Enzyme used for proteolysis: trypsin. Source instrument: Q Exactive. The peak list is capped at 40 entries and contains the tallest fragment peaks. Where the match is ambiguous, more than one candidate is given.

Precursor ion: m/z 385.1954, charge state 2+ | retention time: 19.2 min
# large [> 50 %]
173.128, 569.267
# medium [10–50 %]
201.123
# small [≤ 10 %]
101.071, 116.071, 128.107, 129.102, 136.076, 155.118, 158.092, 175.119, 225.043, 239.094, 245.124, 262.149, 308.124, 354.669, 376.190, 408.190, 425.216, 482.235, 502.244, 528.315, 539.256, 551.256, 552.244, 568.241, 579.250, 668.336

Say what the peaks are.
m/z 136.076: imm(Y)
m/z 158.092: y1-NH3
m/z 173.128: a2
m/z 175.119: y1
m/z 201.123: b2
m/z 245.124: y2-NH3
m/z 262.149: y2
m/z 308.124: internal SGY
m/z 376.190: precursor-H2O^2+
m/z 408.190: y3-NH3
m/z 425.216: y3
m/z 482.235: y4
m/z 551.256: y5-H2O
m/z 552.244: y5-NH3
m/z 569.267: y5
m/z 668.336: y6

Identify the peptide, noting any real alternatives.
TVSGYSR
Confidence: 0.99

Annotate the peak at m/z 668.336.
m/z 668.336 is due to y6, that is, the last 6 residues (VSGYSR), charge 1+.

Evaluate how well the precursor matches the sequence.
Theoretical m/z 385.1956; mass error -0.5 ppm.